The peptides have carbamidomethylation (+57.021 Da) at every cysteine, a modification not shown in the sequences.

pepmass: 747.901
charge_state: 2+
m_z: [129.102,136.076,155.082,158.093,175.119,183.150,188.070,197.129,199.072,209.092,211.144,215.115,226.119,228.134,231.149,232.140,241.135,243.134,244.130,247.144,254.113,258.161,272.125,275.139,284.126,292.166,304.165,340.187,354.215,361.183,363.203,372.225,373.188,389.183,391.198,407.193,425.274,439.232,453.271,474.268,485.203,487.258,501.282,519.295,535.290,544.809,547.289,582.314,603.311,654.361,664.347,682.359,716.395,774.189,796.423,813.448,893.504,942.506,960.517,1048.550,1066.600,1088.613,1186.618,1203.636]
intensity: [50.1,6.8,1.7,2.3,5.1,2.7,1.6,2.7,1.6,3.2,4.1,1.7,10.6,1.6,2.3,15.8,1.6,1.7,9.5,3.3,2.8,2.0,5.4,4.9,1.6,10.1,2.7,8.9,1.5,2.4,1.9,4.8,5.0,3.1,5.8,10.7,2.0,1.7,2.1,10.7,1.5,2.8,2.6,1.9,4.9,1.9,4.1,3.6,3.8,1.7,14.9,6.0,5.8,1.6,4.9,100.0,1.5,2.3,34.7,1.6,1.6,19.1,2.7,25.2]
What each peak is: {"175.119": "y(1)", "232.140": "y(2)", "361.183": "y(3)", "474.268": "y(4)", "603.311": "y(5)", "716.395": "y(6)", "813.448": "y(7)", "960.517": "y(8)", "1088.613": "y(9)", "544.809": "y(9)++", "1203.636": "y(10)", "292.166": "b(2)", "407.193": "b(3)", "535.290": "b(4)", "682.359": "b(5)", "158.093": "y(1)-NH3", "215.115": "y(2)-NH3", "796.423": "y(7)-NH3", "942.506": "y(8)-H2O", "1186.618": "y(10)-NH3", "275.139": "b(2)-NH3", "389.183": "b(3)-H2O", "664.347": "b(5)-H2O", "654.361": "a(5)", "183.150": "internal PL-CO", "211.144": "internal PL", "243.134": "internal LE", "244.130": "internal KD", "340.187": "internal PLE", "372.225": "internal KDK", "391.198": "internal DKF", "453.271": "internal PLEI", "487.258": "internal FPLE", "519.295": "internal KDKF", "582.314": "internal PLEIE", "136.076": "imm Y"}
Possible identities:
* YKDKFPLEIEGR - 0.99
Mods: none
Monoisotopic mass: 1493.7878 Da
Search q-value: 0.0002
Protein match: Ig-like domain-containing protein (zig-11, Q9BPN5)
Location: 185-196
Taxon: Caenorhabditis elegans
Observed mass: 1493.787 Da
Specificity: one end was not made by the enzyme
Order not shown by the fragments: Y1-K2

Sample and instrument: This one is from Caenorhabditis elegans. The sample: strain: syp-4::ha(ie29); gfp::cosa-1(meIs8); genotype: HA-tagged SYP-4, GFP-tagged COSA-1; material: meiotic nuclei from germline; time: young adult (48 hours after L1); medium: peptone-enriched nematode growth medium with E. coli OP50; treatment: bait: anti-HA antibody (SYP-4::HA); extract: anti-HA immunoprecipitation, in-gel digestion. The proteins were cleaved with chymotrypsin.